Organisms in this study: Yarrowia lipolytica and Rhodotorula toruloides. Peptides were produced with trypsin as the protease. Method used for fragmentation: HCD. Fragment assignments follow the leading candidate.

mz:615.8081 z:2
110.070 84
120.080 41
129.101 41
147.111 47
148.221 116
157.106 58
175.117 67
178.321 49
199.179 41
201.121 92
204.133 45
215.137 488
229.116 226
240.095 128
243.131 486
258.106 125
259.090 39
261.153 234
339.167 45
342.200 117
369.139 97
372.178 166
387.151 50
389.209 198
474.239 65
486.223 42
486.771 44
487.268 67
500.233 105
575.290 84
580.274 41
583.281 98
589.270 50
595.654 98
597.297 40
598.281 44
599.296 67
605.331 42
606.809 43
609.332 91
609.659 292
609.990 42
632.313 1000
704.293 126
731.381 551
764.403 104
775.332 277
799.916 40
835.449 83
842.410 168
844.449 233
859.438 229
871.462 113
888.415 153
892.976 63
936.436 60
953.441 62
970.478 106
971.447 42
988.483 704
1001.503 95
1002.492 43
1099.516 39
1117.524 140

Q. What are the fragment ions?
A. 632.31 = y6, 988.48 = y9, 731.38 = y7, 215.14 = a2, 243.13 = b2, 261.15 = y3, 859.44 = y8, 389.21 = y4, 842.41 = b7, 372.18 = b3, 1117.52 = y10, 240.10 = EQ-H2O internal, 258.11 = EQ internal, 970.48 = b8, 500.23 = b4, 369.14 = EEQ-H2O internal, 575.29 = y5, 599.30 = b5, 953.44 = b8-NH3, 387.15 = EEQ internal, 147.11 = y1, 204.13 = y2, 606.81 = precursor-H2O++, 971.45 = y9-NH3, 129.10 = y1-H2O, 1099.52 = y10-H2O, 259.09 = EE internal

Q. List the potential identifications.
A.
1. LEEQVGWQGGK: 0.99

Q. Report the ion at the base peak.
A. Ion: y6. m/z: 632.313. Corresponds to the last 6 residues (GWQGGK), charge 1+.

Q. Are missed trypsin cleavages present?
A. Missed sites: 0.

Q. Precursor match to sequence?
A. Theoretical m/z 615.8093; mass error -2.0 ppm.